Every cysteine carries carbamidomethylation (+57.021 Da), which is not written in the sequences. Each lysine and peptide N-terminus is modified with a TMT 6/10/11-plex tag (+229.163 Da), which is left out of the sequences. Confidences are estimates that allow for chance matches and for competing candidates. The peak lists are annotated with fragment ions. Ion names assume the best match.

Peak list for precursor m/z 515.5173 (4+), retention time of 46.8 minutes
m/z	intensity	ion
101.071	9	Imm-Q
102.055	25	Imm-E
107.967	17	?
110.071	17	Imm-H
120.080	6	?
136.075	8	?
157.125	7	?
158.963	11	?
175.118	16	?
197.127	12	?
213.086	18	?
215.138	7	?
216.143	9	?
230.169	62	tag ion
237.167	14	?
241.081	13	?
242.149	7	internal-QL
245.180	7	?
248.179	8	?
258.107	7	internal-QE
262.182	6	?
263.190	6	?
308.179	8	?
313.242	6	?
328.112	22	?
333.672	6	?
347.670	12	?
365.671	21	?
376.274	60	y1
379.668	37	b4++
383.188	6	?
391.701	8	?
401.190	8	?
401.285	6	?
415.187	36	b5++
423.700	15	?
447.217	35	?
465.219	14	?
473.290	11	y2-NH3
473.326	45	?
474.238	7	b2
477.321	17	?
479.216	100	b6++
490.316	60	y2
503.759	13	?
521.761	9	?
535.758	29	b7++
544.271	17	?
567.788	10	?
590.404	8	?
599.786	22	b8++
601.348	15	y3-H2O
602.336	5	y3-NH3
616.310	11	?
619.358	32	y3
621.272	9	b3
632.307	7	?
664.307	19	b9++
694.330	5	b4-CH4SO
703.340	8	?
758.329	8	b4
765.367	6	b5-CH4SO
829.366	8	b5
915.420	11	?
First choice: DEM(+15.99)HAQLQELENK (0.99)
Modifications: oxidation on M3
Share of listed intensity explained: 55%
Cleavages seen: 11 of 12
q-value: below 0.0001
Neutral mass: 2058.040 Da
Order taken from the database: D1-E2

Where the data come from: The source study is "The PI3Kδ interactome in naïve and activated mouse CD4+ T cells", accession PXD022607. The material is from Mus musculus. Conditions of this sample: material: CD4+ T cell blasts; extract: streptavidin affinity purification; mixed: p110δ-AviTag vs control pull-down, unstimulated vs TCR-stimulated. The enzyme used for digestion was trypsin. Acquired on Q Exactive Plus with HCD.